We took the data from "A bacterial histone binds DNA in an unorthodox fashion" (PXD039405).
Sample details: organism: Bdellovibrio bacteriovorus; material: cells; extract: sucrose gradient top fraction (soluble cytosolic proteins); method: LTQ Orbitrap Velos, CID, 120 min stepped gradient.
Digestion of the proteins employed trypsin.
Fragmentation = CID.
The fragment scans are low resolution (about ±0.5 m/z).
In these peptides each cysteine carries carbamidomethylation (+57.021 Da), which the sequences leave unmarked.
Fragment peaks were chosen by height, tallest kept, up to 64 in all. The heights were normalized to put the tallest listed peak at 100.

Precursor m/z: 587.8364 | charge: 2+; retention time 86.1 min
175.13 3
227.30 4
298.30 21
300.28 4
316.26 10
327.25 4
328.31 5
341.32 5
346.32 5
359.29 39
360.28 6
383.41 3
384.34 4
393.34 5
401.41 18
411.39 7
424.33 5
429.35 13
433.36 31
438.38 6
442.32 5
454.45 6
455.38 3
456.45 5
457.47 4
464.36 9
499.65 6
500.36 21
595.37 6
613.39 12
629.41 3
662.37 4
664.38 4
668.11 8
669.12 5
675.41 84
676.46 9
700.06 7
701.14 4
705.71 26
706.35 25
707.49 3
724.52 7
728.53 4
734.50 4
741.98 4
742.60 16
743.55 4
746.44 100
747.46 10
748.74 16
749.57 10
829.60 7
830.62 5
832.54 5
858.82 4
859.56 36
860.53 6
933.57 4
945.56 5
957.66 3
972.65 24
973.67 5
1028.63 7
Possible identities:
1) TTLLAIESQAK - 99%
PTMs: none; Molecular formula: C51H91N13O18; Calculated mass: 1173.6605 Da; Precursor error: -1.9 ppm; Intensity explained: 65%; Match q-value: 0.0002; Protein match: 16S rRNA (Guanine(966)-N(2))-methyltransferase RsmD (B9G79_15315, A0A1Z3NBH6); Taxon: Bdellovibrio bacteriovorus; Stretches of unproven order: none
Assigned peaks: 175.13 [a2]; 298.30 [b3-H2O]; 316.26 [b3]; 328.31 [y3-H2O]; 346.32 [y3]; 401.41 [a4]; 411.39 [b4-H2O]; 429.35 [b4]; 433.36 [y4]; 500.36 [b5]; 595.37 [b6-H2O]; 613.39 [b6]; 675.41 [y6]; 676.46 [y6 M+1]; 724.52 [b7-H2O]; 728.53 [y7-H2O]; 742.60 [b7]; 743.55 [b7 M+1]; 746.44 [y7]; 747.46 [y7 M+1]; 829.60 [b8]; 830.62 [b8 M+1]; 859.56 [y8]; 860.53 [y8 M+1]; 957.66 [b9]; 972.65 [y9]; 973.67 [y9 M+1]; 1028.63 [b10]